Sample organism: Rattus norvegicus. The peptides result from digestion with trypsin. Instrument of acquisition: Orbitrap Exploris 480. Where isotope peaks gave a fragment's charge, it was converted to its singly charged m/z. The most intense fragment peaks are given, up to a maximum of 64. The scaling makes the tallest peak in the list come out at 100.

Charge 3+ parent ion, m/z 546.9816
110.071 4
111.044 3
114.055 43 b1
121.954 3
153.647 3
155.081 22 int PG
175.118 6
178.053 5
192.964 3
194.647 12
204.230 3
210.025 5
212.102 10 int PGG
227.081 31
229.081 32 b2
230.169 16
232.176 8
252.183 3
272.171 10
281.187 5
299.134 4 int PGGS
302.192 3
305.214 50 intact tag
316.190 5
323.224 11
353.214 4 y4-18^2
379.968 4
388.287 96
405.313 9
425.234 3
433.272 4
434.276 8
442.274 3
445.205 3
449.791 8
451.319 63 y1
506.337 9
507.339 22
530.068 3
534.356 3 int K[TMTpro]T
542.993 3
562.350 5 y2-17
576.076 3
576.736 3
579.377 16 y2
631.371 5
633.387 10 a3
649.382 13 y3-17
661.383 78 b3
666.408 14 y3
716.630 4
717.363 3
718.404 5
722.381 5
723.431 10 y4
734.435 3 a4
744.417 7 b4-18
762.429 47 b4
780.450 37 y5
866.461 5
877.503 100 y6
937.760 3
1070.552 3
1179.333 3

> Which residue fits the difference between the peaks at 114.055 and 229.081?
Gap: 115.026 | Match: aspartate (D) | Residue mass: 115.027

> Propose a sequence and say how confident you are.
[Acetyl]-ADK[TMTpro]TPGGSQK[TMTpro], 99%